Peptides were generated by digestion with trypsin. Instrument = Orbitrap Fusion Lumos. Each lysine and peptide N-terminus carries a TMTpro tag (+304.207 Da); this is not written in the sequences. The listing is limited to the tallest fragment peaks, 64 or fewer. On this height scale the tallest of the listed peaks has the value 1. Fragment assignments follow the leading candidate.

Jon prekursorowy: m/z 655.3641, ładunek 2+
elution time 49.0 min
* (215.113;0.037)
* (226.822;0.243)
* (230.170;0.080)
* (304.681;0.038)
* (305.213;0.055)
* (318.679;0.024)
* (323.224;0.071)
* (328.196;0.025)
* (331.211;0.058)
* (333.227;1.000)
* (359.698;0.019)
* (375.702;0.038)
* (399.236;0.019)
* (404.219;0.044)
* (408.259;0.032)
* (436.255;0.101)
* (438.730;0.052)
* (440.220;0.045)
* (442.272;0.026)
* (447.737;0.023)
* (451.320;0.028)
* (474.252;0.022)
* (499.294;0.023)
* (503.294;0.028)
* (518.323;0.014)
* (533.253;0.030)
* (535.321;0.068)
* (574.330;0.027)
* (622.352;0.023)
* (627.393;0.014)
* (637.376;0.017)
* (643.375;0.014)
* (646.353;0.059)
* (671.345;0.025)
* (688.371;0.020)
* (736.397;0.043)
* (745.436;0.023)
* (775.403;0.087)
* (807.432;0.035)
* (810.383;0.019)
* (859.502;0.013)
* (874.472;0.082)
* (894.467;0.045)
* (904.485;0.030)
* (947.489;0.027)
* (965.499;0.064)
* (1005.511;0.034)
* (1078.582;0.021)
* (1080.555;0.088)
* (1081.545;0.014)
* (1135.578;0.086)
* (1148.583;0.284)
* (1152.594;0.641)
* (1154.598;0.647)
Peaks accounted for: 503.294 (y5) | 574.330 (y6) | 688.371 (y7) | 775.403 (y8) | 874.472 (y9) | 436.255 (b1) | 535.321 (b2) | 622.352 (b3) | 736.397 (b4) | 807.432 (b5) | 894.467 (b6) | 965.499 (b7) | 1078.582 (b8) | 215.113 (y2-NH3) | 328.196 (y3-NH3) | 399.236 (y4-NH3) | 671.345 (y7-NH3) | 947.489 (b7-H2O) | 408.259 (a1) | 646.353 (p-H2O++) | 305.213 (intact tag)
ID: MVSNASALGR, near certain, 99%
Monoisotopic mass: 1308.7145 Da; Explained intensity: 20%; Backbone bonds with an ion: 8 of 9; Neutral mass: 1308.714 Da; Order not shown by the fragments: G9-R10